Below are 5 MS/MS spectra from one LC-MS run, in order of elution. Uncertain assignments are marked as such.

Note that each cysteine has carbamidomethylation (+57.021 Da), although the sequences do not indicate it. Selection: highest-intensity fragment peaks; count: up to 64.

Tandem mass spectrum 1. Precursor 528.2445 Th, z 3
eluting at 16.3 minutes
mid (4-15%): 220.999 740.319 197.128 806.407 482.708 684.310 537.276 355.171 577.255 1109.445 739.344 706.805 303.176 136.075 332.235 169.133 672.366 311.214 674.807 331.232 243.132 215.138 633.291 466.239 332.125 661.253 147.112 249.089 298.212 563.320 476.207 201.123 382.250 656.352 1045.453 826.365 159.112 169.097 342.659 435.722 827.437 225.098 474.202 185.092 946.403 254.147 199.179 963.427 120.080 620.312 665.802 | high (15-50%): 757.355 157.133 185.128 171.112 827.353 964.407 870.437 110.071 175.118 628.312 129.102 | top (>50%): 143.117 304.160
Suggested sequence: GIM[+15.9949]TTVHSYTGDQ[+0.9840]R (confidence 99%)
Measured neutral mass: 1581.712 Da
Interpreted peaks:
ion	m/z
imm H	110.071
imm Y	136.075
a2	143.117
b2	171.112
y1	175.118
TV internal	201.123
HS internal	225.098
M[+15.9949]T internal	249.089
b3-CH4SO	254.147
y2	304.160
y4	476.207
y8 2+	482.708
y5	577.255
y11 2+	633.291
y12-CH4SO 2+	674.807
y12 2+	706.805
y6	740.319
y7	827.353
y8-H2O	946.403
y8	964.407

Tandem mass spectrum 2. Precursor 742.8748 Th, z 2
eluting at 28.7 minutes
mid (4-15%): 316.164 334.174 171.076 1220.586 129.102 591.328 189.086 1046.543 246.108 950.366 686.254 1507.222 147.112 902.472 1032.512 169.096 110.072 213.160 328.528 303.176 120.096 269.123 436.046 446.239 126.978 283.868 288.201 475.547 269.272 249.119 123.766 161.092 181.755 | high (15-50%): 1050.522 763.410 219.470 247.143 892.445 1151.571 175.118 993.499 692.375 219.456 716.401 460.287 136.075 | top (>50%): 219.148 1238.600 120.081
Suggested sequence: FVSTGTEATMTAVR[+14.0157] (confidence 30%)
Measured neutral mass: 1483.735 Da
Interpreted peaks:
ion	m/z
imm F	120.081
ST-CO internal	161.092
ST-H2O internal	171.076
ST internal	189.086
a2	219.148
STG internal	246.108
b2	247.143
y2	288.201
b3-H2O	316.164
b3	334.174
y4	460.287
y5	591.328
y6	692.375
y7	763.410
y8	892.445
y9	993.499
y10-H2O	1032.512
y10	1050.522
y11	1151.571
y12-H2O	1220.586
y12	1238.600

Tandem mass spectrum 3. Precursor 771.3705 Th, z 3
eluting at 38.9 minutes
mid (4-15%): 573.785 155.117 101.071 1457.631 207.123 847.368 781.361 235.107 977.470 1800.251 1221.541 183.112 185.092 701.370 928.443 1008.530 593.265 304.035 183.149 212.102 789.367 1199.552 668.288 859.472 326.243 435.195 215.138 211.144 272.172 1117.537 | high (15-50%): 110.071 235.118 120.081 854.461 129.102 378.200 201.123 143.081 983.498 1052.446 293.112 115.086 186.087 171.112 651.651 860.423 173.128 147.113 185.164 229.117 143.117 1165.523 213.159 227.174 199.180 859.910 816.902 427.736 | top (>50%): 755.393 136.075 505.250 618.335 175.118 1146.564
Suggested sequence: AATDPHSGPMSIYEVHIGSWR isolated at M+1 (confidence 99%)
Measured neutral mass: 2311.090 Da (M+1 peak)
Interpreted peaks:
ion	m/z
imm H	110.071
a2	115.086
imm Y	136.075
b2	143.081
IG-CO internal	143.117
IG internal	171.112
SI-CO internal	173.128
y1	175.118
SI-H2O internal	183.112
SI internal	201.123
PH-CO internal	207.123
EV internal	229.117
PH internal	235.118
YE internal	293.112
y6 2+	378.200
y7 2+	427.736
y4	505.250
y9 2+	573.785
b6	593.265
y5	618.335
y6	755.393
y7	854.461
y15 2+	859.910
y16 2+	928.443
y8	983.498
b11	1052.446
y9	1146.564
b12	1165.523
b14	1457.631

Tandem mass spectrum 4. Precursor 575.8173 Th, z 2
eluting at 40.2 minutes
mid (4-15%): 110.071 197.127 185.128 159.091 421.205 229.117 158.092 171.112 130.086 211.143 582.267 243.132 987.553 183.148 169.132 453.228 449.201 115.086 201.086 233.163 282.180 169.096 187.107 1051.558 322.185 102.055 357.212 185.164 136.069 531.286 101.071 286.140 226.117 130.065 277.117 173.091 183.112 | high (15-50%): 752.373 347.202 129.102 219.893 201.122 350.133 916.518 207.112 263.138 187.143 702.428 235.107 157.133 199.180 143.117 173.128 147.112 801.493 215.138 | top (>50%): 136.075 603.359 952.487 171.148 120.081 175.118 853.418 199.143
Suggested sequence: VVVTGVE[+14.0157]MFR (confidence 45%)
Measured neutral mass: 1149.620 Da
Interpreted peaks:
ion	m/z
imm F	120.081
y1-NH3	158.092
a2	171.148
y1	175.118
b2	199.143
y2	322.185
VVTG internal	357.212
y3	453.228
y6	752.373
y7	853.418
y8	952.487
y9	1051.558

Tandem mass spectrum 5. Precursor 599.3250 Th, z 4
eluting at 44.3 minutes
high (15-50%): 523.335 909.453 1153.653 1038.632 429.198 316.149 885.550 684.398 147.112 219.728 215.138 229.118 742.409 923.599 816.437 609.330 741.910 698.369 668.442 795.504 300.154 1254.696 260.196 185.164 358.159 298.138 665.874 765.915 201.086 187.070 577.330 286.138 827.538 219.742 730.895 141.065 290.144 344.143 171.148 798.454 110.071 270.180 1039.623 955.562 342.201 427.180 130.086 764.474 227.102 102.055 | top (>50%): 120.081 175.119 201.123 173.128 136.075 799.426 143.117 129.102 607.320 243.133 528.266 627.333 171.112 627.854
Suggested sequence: ADLEVVAVN[+0.9840]DLTDN[+0.9840]KTLAHLLK (confidence 50%); ADIEVVAVN[+0.9840]DLTDN[+0.9840]KTLAHLLK (confidence 50%)
The I/L forms fit the peaks equally well.
Measured neutral mass: 2393.271 Da
Interpreted peaks (first sequence):
ion	m/z
imm E	102.055
imm H	110.071
y1-H2O	129.102
y1-NH3	130.086
y1	147.112
b2	187.070
y2	260.196
VVA internal	270.180
AVN[+0.9840] internal	286.138
b3	300.154
LEV internal	342.201
N[+0.9840]DL internal	344.143
DLE internal	358.159
b4	429.198
b5	528.266
y10 2+	577.330
b6	627.333
y11 2+	627.854
y12 2+	684.398
b7	698.369
y13 2+	741.910
y13 2+ M+1	742.409
y7	795.504
y14 2+	799.426
y8	923.599
y9	1038.632
y10	1153.653
y11	1254.696

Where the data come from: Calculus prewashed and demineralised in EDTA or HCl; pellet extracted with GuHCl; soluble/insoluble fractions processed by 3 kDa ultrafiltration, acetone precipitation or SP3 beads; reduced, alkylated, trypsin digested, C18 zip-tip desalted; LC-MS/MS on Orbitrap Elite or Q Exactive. Sample details: organism: Homo sapiens; material: ancient dental calculus; protein fraction: insoluble (GuHCl). Protease used: trypsin.